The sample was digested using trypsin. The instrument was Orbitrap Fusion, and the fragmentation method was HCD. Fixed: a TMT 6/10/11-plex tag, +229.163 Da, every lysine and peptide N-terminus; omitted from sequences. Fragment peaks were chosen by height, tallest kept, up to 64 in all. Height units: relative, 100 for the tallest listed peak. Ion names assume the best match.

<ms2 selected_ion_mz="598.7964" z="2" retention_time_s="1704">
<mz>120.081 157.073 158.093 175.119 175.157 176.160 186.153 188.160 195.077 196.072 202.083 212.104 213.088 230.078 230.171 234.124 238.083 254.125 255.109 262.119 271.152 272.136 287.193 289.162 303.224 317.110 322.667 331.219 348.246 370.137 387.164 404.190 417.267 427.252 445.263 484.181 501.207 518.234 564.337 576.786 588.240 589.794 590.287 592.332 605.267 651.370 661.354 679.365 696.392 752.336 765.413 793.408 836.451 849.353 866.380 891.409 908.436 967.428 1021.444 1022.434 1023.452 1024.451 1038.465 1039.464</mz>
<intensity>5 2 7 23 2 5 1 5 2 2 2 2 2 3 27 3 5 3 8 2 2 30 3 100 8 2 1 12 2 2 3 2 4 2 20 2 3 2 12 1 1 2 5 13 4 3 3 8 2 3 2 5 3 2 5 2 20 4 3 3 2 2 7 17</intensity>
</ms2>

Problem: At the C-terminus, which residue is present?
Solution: Arginine (R)

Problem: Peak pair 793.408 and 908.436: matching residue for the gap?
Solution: Delta = 115.028; match: aspartate (D) (residue mass 115.027).

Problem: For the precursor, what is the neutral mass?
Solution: 1195.578 Da = 2 × (m/z − 1.00728).

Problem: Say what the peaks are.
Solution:
175.119 → y1
289.162 → y2
404.190 → y3
518.234 → y4
605.267 → y5
752.336 → y6
866.380 → y7
331.219 → b1
445.263 → b2
592.332 → b3
679.365 → b4
793.408 → b5
908.436 → b6
158.093 → y1-NH3
271.152 → y2-H2O
272.136 → y2-NH3
387.164 → y3-NH3
501.207 → y4-NH3
588.240 → y5-NH3
849.353 → y7-NH3
427.252 → b2-H2O
661.354 → b4-H2O
891.409 → b6-NH3
303.224 → a1
417.267 → a2
564.337 → a3
651.370 → a4
765.413 → a5
589.794 → p-H2O²⁺
590.287 → p-NH3²⁺
202.083 → internal SN
230.078 → internal ND
234.124 → internal NF-CO
262.119 → internal NF
317.110 → internal SND
120.081 → F immonium
230.171 → tag ion

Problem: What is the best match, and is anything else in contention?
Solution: TNFSNDNR
Est. probability: 99%

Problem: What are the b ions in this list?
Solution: b1, b2, b3, b4, b5 and b6.